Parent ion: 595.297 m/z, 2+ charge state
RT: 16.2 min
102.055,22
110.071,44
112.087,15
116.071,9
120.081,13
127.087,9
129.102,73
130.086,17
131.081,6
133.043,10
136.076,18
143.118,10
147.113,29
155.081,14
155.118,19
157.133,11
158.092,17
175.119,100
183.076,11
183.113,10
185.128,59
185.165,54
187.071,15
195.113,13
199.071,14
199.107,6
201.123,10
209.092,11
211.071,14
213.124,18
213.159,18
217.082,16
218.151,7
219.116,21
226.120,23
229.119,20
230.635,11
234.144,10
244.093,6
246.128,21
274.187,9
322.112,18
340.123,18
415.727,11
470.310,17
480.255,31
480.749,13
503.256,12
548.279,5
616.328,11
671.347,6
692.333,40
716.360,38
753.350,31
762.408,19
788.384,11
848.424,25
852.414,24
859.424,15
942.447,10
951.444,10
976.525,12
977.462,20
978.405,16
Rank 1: [Acetyl]-AVEGVGSGSGATR (very low, 35%)
Fragment ions: 175.119 y1, 548.279 y6, 692.333 y8, 848.424 y10, 977.462 y11, 213.124 b2, 158.092 y1-NH3, 195.113 b2-H2O, 185.128 a2, 102.055 Imm-E, 112.087 Imm-R-NH3

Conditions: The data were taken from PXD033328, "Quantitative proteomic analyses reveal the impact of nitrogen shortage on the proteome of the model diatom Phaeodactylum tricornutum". The sample is from Phaeodactylum tricornutum. Experimental condition: strain: Pt1 CCMP2561; material: cells; time: 7 days. Digestion enzyme: trypsin. Run on Q Exactive HF, fragmented with HCD.